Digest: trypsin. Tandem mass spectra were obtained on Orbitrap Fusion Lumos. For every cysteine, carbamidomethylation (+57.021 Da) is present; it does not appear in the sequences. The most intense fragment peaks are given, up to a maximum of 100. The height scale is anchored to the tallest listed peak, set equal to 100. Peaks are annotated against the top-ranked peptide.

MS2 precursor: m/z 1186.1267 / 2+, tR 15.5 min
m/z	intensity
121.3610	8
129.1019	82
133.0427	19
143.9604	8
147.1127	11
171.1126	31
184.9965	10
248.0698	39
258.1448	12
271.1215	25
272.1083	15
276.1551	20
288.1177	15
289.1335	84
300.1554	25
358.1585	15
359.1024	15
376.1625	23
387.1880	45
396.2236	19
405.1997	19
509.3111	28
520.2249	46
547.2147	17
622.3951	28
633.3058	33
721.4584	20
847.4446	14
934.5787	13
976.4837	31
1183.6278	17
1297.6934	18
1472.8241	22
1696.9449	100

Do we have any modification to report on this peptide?
No, none to report.

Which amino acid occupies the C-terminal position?
Lysine, K.

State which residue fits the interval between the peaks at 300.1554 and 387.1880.
A difference of 87.0326 is observed; it matches serine (S), residue mass 87.0320.

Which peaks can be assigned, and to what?
y1	147.1127
y2	276.1551
y3	405.1997
y4	520.2249
y5	633.3058
y7	847.4446
y8	976.4837
y16	1696.9449
b2	171.1126
b3	300.1554
b4	387.1880
b5	547.2147
y1-H2O	129.1019
y2-H2O	258.1448
int(SC)	248.0698
int(AES)	288.1177
int(CK)	289.1335
int(LDE)	358.1585
int(SCK)	376.1625
int(PGAGL)	396.2236
int(PGAGLL)	509.3111
C(cam) immonium	133.0427

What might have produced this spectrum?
{"VAESCKPGAGLLLVETLLDEEK": 0.99}